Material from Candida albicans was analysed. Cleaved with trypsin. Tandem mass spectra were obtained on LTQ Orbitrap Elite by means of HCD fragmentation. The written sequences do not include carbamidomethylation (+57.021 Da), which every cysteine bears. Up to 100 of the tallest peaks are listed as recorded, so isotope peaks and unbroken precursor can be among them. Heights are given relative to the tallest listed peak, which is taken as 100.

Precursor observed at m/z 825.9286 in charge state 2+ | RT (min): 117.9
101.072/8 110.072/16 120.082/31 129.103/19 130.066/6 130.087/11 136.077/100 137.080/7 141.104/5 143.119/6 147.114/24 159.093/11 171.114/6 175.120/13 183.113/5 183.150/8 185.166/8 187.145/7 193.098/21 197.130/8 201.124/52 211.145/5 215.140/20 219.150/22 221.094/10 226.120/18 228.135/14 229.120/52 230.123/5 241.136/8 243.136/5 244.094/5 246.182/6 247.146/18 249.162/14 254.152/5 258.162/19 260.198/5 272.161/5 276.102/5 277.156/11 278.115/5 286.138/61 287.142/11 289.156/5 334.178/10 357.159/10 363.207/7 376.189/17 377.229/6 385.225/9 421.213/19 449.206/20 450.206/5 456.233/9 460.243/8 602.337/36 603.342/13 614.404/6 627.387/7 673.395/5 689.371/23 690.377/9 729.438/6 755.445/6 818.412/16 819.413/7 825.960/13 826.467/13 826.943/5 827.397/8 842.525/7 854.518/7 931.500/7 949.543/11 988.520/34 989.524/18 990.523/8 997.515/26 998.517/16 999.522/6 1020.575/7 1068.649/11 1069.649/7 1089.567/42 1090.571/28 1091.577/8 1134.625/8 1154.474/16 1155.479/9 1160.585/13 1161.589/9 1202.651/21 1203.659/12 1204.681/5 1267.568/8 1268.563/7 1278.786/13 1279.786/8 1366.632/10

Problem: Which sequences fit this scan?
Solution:
  DLGYLTGLESPQMVK 99%

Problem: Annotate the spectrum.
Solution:
136.077  imm Y
286.138  b3
201.124  a2
229.120  b2
1089.567  y10
602.337  y5
988.520  y9
1090.571  y10 isotope
147.114  y1
689.371  y6
193.098  int. GY-CO
1202.651  y11
215.140  int. LT
449.206  b4
129.103  y1-H2O
421.213  a4
226.120  int. PQ
989.524  y9 isotope
818.412  y7
249.162  int. YL-CO
603.342  y5 isotope
1203.659  y11 isotope
130.087  y1-NH3
287.142  b3 isotope
277.156  int. YL
334.178  int. LGY
357.159  int. PQM
221.094  int. GY
690.377  y6 isotope
456.233  int. PQMV
1091.577  y10 2nd isotope
101.072  imm Q
990.523  y9 2nd isotope
197.130  int. LT-H2O
187.145  int. LT-CO
931.500  y8
137.080  imm Y isotope
819.413  y7 isotope
171.114  int. LG
246.182  y2
143.119  int. LG-CO
243.136  int. LE
254.152  int. LTG-H2O
450.206  b4 isotope
230.123  b2 isotope
272.161  int. LTG
Probably co-isolated: INGSPITLVQPEILR (2+), giving y1 175.120, b2 228.135, y5 627.387, y6 755.445, y7 854.518, y9 1068.649, y11 1278.786